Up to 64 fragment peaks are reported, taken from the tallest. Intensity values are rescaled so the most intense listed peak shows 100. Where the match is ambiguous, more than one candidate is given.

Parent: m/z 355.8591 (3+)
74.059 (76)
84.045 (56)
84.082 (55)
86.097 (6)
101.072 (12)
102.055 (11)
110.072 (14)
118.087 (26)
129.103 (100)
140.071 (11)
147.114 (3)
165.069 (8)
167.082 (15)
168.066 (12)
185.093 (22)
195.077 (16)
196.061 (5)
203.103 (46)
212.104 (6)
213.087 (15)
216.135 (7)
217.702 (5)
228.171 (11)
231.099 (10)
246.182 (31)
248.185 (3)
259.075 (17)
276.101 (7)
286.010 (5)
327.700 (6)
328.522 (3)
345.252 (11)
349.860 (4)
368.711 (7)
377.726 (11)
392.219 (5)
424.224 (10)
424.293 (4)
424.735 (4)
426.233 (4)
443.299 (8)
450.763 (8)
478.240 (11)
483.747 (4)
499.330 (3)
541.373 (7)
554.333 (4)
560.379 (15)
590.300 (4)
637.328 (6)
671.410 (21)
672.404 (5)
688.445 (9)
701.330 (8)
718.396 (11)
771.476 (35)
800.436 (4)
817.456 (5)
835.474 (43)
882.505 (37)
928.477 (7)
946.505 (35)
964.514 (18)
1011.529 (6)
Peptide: TEM(+15.99)QSKVKV
How sure: very strong
Modified residues: oxidation on M3
Precursor mass error: +1.8 ppm
Explained intensity: 55%
Backbone bonds with an ion: 6 of 8
Source protein: Transcription factor 20 (TCF20, Q9UGU0)
Location: 1743-1751
Species: Homo sapiens
Annotated peaks:
a1	74.06
E-H2O immonium	84.05
K-NH3 immonium	84.08
Q immonium	101.07
E immonium	102.06
y1	118.09
a2	203.10
b2-H2O	213.09
y2-H2O	228.17
b2	231.10
y2	246.18
y3	345.25
precursor-H2O+++	349.86
int(SKVK)	443.30
y5	560.38
y6-NH3	671.41
y7-CH4SO	771.48
y7-H2O	817.46
y7	835.47
y8-H2O	946.51
y8	964.51

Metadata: The biological source of the sample is Homo sapiens. No protease was added before measurement. Instrument of acquisition: orbitrap.